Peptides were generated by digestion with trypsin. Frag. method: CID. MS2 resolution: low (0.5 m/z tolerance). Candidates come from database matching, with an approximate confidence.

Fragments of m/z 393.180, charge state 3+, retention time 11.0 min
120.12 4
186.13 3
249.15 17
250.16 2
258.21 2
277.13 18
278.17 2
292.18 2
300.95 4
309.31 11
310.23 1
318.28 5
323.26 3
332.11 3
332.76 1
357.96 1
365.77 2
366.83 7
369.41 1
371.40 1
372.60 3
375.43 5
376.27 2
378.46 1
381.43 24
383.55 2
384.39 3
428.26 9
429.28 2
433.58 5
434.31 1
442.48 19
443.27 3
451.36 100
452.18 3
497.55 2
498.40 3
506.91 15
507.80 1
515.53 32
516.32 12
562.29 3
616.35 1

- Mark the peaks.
  y3 2+ +SHK: 186.13
y4 +G: 428.26
y5 2+ +S: 258.21
y9 2+: 451.36
b2 +FE: 277.13
b5 +GNN: 562.29
y9-H2O 2+: 442.48
y10-H2O 2+: 506.91
b6-H2O 2+: 323.26
b7-H2O 2+: 366.83
a2 or y5-H2O 2+: 249.15
y10 2+ or y5: 515.53
y4 isotope: 429.28

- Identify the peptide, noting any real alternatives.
  FEGNNTSGSHK
Posterior probability: 99%
Competing matches: none

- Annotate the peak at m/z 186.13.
  The signal at m/z 186.13 corresponds to y3 2+, namely the last 3 residues (SHK), charge 2+.

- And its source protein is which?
  Tryptophan synthase beta chain (trpB, A0A1M5W8N4, Butyrivibrio fibrisolvens), residues 108 to 118 (shared; other genes: 3).

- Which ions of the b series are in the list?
  b2 and b5.